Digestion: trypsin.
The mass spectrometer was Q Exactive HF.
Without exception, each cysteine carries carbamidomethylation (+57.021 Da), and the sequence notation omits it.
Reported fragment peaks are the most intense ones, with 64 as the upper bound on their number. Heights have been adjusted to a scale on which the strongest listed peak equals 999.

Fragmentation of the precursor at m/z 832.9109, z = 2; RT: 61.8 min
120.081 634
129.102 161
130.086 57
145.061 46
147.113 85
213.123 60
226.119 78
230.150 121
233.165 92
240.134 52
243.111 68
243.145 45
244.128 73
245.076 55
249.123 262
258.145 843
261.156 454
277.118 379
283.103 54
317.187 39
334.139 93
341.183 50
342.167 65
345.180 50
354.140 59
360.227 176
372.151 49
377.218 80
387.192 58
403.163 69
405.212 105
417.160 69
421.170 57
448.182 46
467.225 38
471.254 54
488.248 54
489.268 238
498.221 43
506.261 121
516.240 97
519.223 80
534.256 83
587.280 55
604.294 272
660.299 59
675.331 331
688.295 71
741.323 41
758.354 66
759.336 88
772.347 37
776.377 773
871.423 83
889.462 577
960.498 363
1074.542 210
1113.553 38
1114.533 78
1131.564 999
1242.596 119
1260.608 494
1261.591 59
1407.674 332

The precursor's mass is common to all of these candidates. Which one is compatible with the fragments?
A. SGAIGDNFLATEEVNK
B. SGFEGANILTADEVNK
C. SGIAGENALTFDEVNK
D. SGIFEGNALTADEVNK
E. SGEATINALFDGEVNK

D: SGIFEGNALTADEVNK. Ion types: b and y; matched: 5 for A, 10 for B, 8 for C, 17 for D and 5 for E.

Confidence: 0.99
Identified fragments:
1131.564: y11
258.145: b3
776.377: y7
120.081: imm(F)
889.462: y8
1260.608: y12
261.156: y2
277.118: FE internal
960.498: y9
1407.674: y13
675.331: y6
604.294: y5
249.123: FE-28 internal
489.268: y4
1074.542: y10
360.227: y3
129.102: y1-18
506.261: a5
230.150: a3
1242.596: y12-18
405.212: b4
516.240: b5-18
334.139: FEG internal
759.336: b8-17
147.113: y1
871.423: b9-18
534.256: b5
377.218: a4
1114.533: y11-17
244.128: y2-17
688.295: b7-17
417.160: TADE internal
243.111: GNA internal
758.354: b8-18
130.086: y1-17
245.076: DE internal
471.254: y4-18
240.134: b3-18
372.151: EGNA internal
145.061: b2
448.182: FEGN internal
243.145: y2-18
1113.553: y11-18